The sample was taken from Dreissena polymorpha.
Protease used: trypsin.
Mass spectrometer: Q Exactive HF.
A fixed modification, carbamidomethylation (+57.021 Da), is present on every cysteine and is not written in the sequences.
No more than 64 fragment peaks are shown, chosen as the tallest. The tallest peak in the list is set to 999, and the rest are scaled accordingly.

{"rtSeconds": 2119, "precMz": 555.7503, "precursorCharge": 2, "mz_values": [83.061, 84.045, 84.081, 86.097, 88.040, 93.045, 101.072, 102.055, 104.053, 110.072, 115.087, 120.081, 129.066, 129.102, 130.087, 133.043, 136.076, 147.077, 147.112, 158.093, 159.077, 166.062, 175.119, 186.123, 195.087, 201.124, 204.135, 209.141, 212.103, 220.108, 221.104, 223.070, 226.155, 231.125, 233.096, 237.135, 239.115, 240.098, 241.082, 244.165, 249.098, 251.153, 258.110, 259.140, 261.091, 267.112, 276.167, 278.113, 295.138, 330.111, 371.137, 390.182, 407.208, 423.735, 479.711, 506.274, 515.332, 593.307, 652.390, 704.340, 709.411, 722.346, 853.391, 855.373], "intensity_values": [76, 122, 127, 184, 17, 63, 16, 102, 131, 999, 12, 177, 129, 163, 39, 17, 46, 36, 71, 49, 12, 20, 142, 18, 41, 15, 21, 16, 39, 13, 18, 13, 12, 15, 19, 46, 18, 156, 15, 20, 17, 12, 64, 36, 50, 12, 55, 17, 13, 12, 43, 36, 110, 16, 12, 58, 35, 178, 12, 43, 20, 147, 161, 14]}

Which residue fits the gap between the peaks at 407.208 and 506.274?
The gap equals 99.066 and corresponds to valine (V), which has a residue mass of 99.068.

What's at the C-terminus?
R (arginine).

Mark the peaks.
175.119 = y(1)+, 276.167 = y(2)+, 407.208 = y(3)+, 506.274 = y(4)+, 593.307 = y(5)+, 722.346 = y(6)+, 853.391 = y(7)+, 258.110 = b(2)+, 158.093 = y(1)-NH3+, 259.140 = y(2)-NH3+, 390.182 = y(3)-NH3+, 704.340 = y(6)-H2O+, 240.098 = b(2)-H2O+, 241.082 = b(2)-NH3+, 371.137 = b(3)-H2O+, 102.055 = a(1)+, 84.045 = imm. E-H2O, 101.072 = imm. Q, 104.053 = imm. M

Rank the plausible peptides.
EQMESVMTR
Certainty: almost certain, 99%
Close rivals: none

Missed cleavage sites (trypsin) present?
No, none.